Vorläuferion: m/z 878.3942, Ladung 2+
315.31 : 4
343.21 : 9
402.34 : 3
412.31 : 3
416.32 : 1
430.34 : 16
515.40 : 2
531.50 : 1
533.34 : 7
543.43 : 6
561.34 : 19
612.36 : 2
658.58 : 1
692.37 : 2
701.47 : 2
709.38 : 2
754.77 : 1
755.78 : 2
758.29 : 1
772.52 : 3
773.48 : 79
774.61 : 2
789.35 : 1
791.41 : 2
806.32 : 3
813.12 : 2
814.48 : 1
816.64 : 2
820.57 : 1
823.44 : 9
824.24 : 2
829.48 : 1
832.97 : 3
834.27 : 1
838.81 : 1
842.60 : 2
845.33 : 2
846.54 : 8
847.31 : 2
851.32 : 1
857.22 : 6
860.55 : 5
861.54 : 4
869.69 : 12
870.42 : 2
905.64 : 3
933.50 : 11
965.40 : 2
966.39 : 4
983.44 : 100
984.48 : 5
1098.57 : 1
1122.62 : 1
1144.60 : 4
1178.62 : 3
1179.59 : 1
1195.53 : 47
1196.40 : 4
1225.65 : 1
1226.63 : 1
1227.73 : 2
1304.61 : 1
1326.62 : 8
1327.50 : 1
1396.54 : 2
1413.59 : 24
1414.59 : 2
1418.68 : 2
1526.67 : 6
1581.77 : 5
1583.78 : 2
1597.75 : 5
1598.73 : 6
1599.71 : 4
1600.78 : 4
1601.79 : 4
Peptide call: (+229.16)-LSMPDC(+57.02)PNC(+57.02)NYR
Confidence: high
Alternative assignments: none
Mods: a TMT 6/10/11-plex tag on the N-terminus, carbamidomethylation on C6 and carbamidomethylation on C9
Chemical formula: C69[13C]4H115N20[15N]O23S3
Bonds covered: 9 of 11
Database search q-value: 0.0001
Protein: Protein FAM193A (FAM193A, P78312)
Neutral mass: 1754.774 Da
Order taken from the database: P4-D5, P7-N8
Marked peaks:
  612.36 y4
  823.44 y6
  983.44 y7
  1195.53 y9
  1326.62 y10
  1413.59 y11
  343.21 b1
  430.34 b2
  561.34 b3
  773.48 b5
  933.50 b6
  1144.60 b8
  1304.61 b9
  1418.68 b10
  1581.77 b11
  806.32 y6-NH3
  966.39 y7-NH3
  1178.62 y9-NH3
  412.31 b2-H2O
  543.43 b3-H2O
  315.31 a1
  402.34 a2
  533.34 a3
  869.69 prec-H2O++
  774.61 b5 isotope
  824.24 y6 isotope
  984.48 y7 isotope
  1179.59 y9-NH3 isotope
  1196.40 y9 isotope
  1327.50 y10 isotope
  1414.59 y11 isotope

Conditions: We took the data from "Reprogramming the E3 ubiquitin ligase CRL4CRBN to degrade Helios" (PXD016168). Origin (species): Homo sapiens. Experimental condition: run type: fraction series; strain: Jurkat; material: cells; health: T-cell acute lymphoblastic leukemia cell line; time: 4 hours; tmt channels: vehicle (DMSO) x3, ALV1 1 µM, ALV2 1 µM; fraction: 12. Enzyme: trypsin. Mass spectrometer Orbitrap Fusion Lumos, fragmentation CID. Low-resolution MS/MS; allow 0.5 m/z on fragment masses.